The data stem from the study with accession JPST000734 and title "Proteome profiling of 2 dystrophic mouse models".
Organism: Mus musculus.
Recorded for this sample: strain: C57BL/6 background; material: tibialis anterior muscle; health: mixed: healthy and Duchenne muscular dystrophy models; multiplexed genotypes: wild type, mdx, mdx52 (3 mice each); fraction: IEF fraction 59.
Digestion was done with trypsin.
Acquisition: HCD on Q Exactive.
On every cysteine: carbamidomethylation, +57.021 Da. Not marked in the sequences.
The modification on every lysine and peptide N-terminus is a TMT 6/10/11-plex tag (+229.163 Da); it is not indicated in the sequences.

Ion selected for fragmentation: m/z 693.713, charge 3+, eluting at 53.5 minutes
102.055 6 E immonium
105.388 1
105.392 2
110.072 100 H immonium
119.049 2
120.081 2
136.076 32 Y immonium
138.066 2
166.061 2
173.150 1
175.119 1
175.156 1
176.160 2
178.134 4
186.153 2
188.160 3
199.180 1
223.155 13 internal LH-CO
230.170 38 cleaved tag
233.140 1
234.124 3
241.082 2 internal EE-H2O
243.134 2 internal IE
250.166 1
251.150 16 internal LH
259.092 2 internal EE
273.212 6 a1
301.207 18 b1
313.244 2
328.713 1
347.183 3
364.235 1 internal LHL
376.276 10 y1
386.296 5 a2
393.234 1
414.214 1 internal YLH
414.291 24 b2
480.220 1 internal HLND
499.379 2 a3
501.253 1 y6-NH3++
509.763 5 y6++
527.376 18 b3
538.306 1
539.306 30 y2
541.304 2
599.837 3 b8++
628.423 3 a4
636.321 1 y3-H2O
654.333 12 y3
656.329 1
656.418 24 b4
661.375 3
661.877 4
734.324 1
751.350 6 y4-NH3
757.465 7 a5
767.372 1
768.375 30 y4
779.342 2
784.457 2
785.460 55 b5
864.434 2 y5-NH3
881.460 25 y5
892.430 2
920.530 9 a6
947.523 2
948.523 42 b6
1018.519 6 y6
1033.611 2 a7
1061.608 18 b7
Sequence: AIIEEYLHLNDM(+31.99)K
Certainty: 90%
Lower-ranked matches: none
Modified residues: dioxidation on M12
Monoisotopic mass: 2078.1124 Da
Intensity explained: 91%
Cleavages seen: 12 of 12
Measured neutral mass: 2078.117 Da
Residues whose order the peaks leave open: none